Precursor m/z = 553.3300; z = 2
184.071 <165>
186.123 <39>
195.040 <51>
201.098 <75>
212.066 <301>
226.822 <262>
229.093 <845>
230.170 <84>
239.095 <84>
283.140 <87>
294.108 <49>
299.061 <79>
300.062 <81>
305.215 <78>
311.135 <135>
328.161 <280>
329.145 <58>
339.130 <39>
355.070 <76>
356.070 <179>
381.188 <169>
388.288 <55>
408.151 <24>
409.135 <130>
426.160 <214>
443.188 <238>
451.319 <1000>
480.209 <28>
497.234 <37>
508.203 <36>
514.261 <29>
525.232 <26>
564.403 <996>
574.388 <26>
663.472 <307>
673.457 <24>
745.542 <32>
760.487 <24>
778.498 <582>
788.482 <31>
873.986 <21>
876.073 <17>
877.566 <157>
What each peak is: 451.319 (y_1), 564.403 (y_2), 663.472 (y_3), 778.498 (y_4), 877.566 (y_5), 229.093 (b_2), 328.161 (b_3), 443.188 (b_4), 760.487 (y_4-H2O), 212.066 (b_2-NH3), 311.135 (b_3-NH3), 426.160 (b_4-NH3), 525.232 (b_5-NH3), 201.098 (a_2), 329.145 (int(NVD)), 305.215 (cleaved tag)
Proposed sequence: NNVDVIK[+304.2071], probability 98%
Modifications: a TMTpro tag on K7
Chemical formula: C42[13C]7H85N11[15N]2O15
Calculated monoisotopic mass: 1104.6464 Da
Precursor error: -0.8 ppm
Bonds covered: 5 of 6
Neutral mass: 1104.645 Da
Order not fixed by the main ion series: none

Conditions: Proteins were digested with trypsin. Spectra were acquired on Orbitrap Fusion Lumos.